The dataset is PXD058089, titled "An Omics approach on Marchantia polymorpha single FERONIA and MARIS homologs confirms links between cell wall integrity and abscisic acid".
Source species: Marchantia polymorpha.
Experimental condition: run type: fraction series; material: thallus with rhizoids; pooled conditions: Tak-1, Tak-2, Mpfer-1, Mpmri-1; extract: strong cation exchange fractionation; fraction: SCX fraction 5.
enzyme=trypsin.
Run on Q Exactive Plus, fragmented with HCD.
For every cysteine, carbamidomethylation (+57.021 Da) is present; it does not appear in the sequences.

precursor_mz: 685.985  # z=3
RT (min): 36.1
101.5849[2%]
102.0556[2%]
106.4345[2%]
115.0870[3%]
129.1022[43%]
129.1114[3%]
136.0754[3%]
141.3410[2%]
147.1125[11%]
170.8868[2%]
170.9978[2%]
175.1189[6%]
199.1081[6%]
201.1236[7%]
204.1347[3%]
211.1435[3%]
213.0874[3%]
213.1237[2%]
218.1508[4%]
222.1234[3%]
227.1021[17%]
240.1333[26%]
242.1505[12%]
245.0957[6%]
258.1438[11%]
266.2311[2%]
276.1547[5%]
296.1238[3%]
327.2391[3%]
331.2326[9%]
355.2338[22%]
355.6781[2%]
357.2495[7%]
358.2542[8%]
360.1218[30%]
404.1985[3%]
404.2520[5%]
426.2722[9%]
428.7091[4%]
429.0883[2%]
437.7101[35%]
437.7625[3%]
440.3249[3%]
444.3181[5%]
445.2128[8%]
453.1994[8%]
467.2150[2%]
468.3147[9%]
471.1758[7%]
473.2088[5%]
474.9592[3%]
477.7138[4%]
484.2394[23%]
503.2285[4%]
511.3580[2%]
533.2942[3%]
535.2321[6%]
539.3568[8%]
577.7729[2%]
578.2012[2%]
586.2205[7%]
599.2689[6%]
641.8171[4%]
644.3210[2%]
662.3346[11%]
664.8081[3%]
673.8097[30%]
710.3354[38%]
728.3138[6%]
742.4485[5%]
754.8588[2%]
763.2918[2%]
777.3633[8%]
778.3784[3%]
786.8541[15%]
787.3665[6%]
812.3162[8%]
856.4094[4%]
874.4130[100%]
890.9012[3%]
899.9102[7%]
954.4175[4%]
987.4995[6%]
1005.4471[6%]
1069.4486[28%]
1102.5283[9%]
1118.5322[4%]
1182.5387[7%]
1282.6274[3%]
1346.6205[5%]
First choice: KEPEPEPM[+15.9949]DIPDEEKEK - 0.99
Formula: C87H138N20O35S; Matched intensity: 74%; Bonds covered: 13 of 16; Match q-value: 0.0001; Taxon: Marchantia polymorpha; Neutral mass: 2054.933 Da; Residues whose order the peaks leave open: K1-E2, P3-E4, P5-E6
Assignments:
* 874.4130 = y7
* 129.1022 = y1-H2O
* 710.3354 = b6
* 437.7101 = y7++
* 360.1218 = int. PM[+15.9949]D
* 673.8097 = y11++
* 1069.4486 = b9
* 240.1333 = b2-H2O
* 484.2394 = b4
* 227.1021 = int. EP
* 786.8541 = y13++
* 147.1125 = y1
* 662.3346 = y5
* 258.1438 = b2
* 1102.5283 = y9
* 777.3633 = y6
* 453.1994 = int. EPEP
* 471.1758 = int. PDEE
* 899.9102 = y15++
* 1182.5387 = b10
* 586.2205 = int. PEPM[+15.9949]D
* 1005.4471 = b9-CH4SO
* 728.3138 = int. PDEEKE
* 535.2321 = b9++
* 245.0957 = int. PM[+15.9949]
* 199.1081 = int. EP-CO
* 599.2689 = int. PDEEK
* 987.4995 = y8
* 473.2088 = int. PM[+15.9949]DI
* 1346.6205 = y11
* 404.2520 = y3
* 276.1547 = y2
* 954.4175 = b8
* 856.4094 = y7-H2O
* 1118.5322 = b10-CH4SO
* 477.7138 = b8++
* 428.7091 = y7-H2O++
* 404.1985 = b7++
* 664.8081 = y11-H2O++
* 890.9012 = b15++
* 533.2942 = y4
* 213.0874 = int. PD
* 211.1435 = int. IP
* 644.3210 = y5-H2O
* 102.0556 = immonium E
* 467.2150 = b4-NH3
* 754.8588 = y13-CH4SO++